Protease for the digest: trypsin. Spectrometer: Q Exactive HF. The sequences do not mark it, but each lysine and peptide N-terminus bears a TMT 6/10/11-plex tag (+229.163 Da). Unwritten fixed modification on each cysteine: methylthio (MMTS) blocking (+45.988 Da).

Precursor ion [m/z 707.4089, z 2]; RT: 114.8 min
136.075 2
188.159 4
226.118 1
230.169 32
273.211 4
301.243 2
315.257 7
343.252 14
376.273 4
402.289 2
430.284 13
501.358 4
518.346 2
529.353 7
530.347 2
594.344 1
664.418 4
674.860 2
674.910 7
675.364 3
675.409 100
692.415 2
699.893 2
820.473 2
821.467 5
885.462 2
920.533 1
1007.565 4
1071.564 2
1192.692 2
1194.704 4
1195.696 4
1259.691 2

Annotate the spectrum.
136.075 = imm Y, 230.169 = cleaved tag, 315.257 = a1, 343.252 = b1, 376.273 = y1, 402.289 = a2, 430.284 = b2, 501.358 = a3, 529.353 = b3, 530.347 = y3-64, 594.344 = y3, 664.418 = a4, 675.409 = prec-64(2+), 692.415 = b4, 820.473 = b5, 821.467 = y5-64, 885.462 = y5, 920.533 = y6-64, 1007.565 = y7-64, 1071.564 = y7

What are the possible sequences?
#1 LSVYQAM(ox)K (0.99)